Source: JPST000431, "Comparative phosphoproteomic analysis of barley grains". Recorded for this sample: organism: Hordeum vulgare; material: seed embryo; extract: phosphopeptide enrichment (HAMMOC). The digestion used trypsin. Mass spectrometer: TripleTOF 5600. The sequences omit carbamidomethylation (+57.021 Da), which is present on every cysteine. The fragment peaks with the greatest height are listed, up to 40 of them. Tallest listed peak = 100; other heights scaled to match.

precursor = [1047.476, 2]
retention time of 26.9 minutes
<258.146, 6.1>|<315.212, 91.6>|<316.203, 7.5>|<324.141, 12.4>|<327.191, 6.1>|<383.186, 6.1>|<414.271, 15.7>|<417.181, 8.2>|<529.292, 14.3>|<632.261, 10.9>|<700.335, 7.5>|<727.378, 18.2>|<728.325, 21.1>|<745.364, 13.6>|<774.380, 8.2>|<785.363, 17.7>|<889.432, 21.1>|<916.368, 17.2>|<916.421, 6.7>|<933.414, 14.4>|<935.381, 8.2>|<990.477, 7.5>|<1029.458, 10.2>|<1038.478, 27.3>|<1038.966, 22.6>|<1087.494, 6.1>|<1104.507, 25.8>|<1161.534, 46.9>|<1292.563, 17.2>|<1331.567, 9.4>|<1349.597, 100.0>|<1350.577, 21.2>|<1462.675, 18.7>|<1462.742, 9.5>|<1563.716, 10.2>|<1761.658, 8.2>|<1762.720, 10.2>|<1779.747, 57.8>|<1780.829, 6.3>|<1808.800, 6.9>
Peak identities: y15 1349.597; b19 1779.747; y13 1161.534; precursor-H2O²⁺ 1038.478; y12 1104.507; precursor-NH3²⁺ 1038.966; b7-NH3 728.325; y9 889.432; y16 1462.675; b8-NH3 785.363; y14 1292.563; y4 414.271; b9 933.414; y5 529.292; b7 745.364; b6 632.261; b11-H2O 1029.458; y17 1563.716; b19-NH3 1762.720; y15-H2O 1331.567; b4 417.181; y10 990.477; y19 1808.800; y12-NH3 1087.494; a3 258.146
Sequence: DAVMNTIGMGGGTN[+0.9840]GSTDVPAK
Certainty: 90%
Competing matches: none
PTMs: deamidation on N14
Monoisotopic mass: 2092.9405 Da
Explained intensity: 69%
Bonds covered: 13 of 21
Observed mass: 2092.937 Da